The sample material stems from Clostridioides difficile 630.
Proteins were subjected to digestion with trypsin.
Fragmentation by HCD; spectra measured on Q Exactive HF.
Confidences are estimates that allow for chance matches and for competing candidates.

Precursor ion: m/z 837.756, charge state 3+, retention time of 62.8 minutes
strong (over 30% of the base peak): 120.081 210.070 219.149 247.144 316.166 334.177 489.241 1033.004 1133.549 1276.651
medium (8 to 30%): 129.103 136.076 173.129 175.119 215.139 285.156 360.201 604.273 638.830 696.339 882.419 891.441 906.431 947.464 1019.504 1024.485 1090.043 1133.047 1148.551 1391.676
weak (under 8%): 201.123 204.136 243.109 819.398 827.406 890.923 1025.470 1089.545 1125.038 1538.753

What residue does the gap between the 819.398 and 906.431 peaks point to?
The difference is 87.033, which corresponds to serine (S), residue mass 87.032.

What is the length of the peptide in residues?
22 residues long.

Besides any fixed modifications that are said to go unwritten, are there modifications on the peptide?
No modification to report.

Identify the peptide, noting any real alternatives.
VFSIGNIQNFDKEISSKDEGQR
Chance of being right: 99%
Alternative assignments: nothing close

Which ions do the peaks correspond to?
{"y1": 175.119, "y3": 360.201, "y4": 489.241, "y5": 604.273, "y7": 819.398, "y8": 906.431, "y9": 1019.504, "y10": 1148.551, "y11": 1276.651, "y11^2": 638.830, "y12": 1391.676, "y12^2": 696.339, "y13": 1538.753, "y15^2": 890.923, "y16^2": 947.464, "y18^2": 1033.004, "y19^2": 1089.545, "y20^2": 1133.047, "b2": 247.144, "b3": 334.177, "y15-NH3^2": 882.419, "y18-NH3^2": 1024.485, "b3-H2O": 316.166, "a2": 219.149, "int. SI-CO": 173.129, "int. SI": 201.123, "int. QN": 243.109, "int. IGN": 285.156, "imm. F": 120.081, "y20^2 iso1": 1133.549}